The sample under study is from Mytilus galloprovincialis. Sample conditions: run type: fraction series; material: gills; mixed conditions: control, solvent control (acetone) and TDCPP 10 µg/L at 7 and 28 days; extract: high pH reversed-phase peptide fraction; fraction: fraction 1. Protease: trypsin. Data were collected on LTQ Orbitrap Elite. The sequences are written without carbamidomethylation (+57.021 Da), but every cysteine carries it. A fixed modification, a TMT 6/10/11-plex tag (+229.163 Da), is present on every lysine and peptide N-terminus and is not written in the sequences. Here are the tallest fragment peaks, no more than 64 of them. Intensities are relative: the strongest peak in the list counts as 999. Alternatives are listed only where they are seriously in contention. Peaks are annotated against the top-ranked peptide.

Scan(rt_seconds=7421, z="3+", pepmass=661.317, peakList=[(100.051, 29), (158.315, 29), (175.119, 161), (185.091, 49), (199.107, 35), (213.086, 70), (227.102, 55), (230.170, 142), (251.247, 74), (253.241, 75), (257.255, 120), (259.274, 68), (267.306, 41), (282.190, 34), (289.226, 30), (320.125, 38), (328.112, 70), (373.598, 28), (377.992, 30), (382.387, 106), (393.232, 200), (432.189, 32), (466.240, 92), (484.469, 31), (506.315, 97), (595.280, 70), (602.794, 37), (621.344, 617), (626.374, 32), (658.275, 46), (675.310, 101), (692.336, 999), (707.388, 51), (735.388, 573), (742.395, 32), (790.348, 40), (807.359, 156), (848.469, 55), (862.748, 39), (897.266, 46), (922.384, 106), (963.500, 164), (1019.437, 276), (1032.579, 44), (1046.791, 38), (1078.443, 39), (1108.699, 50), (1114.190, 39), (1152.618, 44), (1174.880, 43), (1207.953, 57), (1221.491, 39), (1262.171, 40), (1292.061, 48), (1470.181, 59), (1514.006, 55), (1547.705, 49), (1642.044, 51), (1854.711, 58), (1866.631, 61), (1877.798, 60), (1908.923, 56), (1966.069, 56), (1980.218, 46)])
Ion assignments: 175.12 = y1, 185.09 = DP-CO internal, 199.11 = PE-CO internal, 213.09 = DP internal, 227.10 = PE internal, 230.17 = cleaved tag, 328.11 = DPD internal, 393.23 = b1, 466.24 = y3, 506.32 = b2, 595.28 = y4, 621.34 = b3, 675.31 = y5-NH3, 692.34 = y5, 707.39 = a4, 735.39 = b4, 807.36 = y6, 848.47 = b5, 922.38 = y7, 963.50 = b6, 1019.44 = y8
Proposed sequence: YIDNIDPDDPEYQR
Estimated confidence: near certain
Theoretical neutral mass: 1980.9268 Da
Explained intensity: 67%
From protein: Adducin (MGAL_10B092214, A0A8B6HF54)
Location: 16-29
Taxon: Mytilus galloprovincialis
Observed mass: 1980.929 Da